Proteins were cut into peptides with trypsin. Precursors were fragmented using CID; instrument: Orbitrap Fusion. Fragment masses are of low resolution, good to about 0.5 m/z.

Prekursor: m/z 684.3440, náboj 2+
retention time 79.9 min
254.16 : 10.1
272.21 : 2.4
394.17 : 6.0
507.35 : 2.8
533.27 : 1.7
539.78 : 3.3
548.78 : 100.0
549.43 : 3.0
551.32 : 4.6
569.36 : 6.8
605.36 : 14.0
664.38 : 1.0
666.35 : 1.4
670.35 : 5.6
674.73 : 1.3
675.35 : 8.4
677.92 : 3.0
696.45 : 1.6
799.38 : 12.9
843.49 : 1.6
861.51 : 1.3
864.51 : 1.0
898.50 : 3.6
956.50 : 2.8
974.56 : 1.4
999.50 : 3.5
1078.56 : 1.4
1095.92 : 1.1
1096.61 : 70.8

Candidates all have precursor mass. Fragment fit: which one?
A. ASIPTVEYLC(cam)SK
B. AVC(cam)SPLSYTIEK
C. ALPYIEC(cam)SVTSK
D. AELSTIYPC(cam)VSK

Option A. The counts of b and y ions that match are 13 for A, 0 for B, 0 for C and 0 for D.

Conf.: 0.99
Matched peaks: y3 (394.17); y4 (507.35); y5 (670.35); y6 (799.38); y7 (898.50); y8 (999.50); y9 (1096.61); y9 2+ (548.78); y10 2+ (605.36); b3 (272.21); b6 (569.36); b8 (861.51); b9 (974.56); y9-H2O (1078.56); y9-H2O 2+ (539.78); b3-H2O (254.16); b6-H2O (551.32); b8-H2O (843.49); b9-H2O (956.50); precursor-H2O 2+ (675.35)